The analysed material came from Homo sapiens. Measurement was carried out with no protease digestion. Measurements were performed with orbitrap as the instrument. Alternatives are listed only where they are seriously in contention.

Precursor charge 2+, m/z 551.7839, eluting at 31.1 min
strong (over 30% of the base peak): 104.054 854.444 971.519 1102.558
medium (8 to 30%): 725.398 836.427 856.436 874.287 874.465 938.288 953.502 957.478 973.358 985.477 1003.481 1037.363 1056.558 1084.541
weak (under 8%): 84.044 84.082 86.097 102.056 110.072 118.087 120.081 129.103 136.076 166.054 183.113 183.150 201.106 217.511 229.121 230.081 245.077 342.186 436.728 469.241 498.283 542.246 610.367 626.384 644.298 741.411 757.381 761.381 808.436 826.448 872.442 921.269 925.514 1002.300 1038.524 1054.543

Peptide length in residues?
The peptide is 9 residues long.

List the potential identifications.
MPIRKDDEV - firm

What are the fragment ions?
84.04,immonium E-H2O
84.08,immonium K-NH3
86.10,immonium L/I
102.06,immonium E
104.05,immonium M
118.09,y1
201.11,a2
229.12,y2-H2O
342.19,b3
498.28,b4
610.37,internal PIRKD
626.38,b5
725.40,internal PIRKDD
741.41,b6
761.38,y6
856.44,b7
874.47,y7
953.50,y8-H2O
971.52,y8
985.48,b8
1102.56,p